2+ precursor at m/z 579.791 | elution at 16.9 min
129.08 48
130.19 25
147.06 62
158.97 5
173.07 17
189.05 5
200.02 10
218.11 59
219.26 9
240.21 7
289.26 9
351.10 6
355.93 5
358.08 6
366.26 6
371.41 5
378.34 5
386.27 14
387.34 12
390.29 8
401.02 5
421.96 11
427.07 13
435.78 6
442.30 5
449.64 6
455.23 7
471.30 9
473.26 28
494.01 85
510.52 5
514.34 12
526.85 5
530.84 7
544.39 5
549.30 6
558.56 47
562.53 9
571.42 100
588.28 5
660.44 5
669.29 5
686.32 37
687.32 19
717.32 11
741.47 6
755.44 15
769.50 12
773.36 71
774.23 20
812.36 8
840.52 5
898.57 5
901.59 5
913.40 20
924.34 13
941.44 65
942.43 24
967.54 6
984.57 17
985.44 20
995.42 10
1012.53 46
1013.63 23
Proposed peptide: (+43.01)-ELREDSPAAK - 0.90
Molecular formula: C47H79N15O19; Theoretical neutral mass: 1157.5677 Da; Intensity explained: 62%; Cleavages seen: 8 of 9; Observed mass: 1157.567 Da
Fragment assignments:
147.06	y(1)+
218.11	y(2)+
289.26	y(3)+
386.27	y(4)+
473.26	y(5)+
588.28	y(6)+
717.32	y(7)+
494.01	y(9)++
173.07	b(1)+
442.30	b(3)+
686.32	b(5)+
773.36	b(6)+
941.44	b(8)+
471.30	b(8)++
1012.53	b(9)+
129.08	y(1)-H2O+
455.23	y(5)-H2O+
669.29	b(5)-NH3+
755.44	b(6)-H2O+
924.34	b(8)-NH3+
995.42	b(9)-NH3+
913.40	a(8)+
687.32	b(5)+ iso1
774.23	b(6)+ iso1
942.43	b(8)+ iso1
1013.63	b(9)+ iso1

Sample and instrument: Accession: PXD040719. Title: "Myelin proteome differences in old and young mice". The biological source of the sample is Mus musculus. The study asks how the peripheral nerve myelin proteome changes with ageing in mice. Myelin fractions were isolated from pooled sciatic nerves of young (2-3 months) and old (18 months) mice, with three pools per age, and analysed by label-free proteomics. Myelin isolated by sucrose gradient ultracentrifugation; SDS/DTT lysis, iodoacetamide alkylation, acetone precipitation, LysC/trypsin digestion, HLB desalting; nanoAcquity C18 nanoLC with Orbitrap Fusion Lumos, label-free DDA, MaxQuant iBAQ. Sample conditions: strain: C57BL/6J; material: sciatic nerve myelin fraction (pooled nerves); extract: myelin isolated by sucrose gradient ultracentrifugation. Digestion: trypsin. Precursors were fragmented using HCD; instrument: Orbitrap Fusion Lumos. Expect fragment mass errors of up to 0.5 m/z.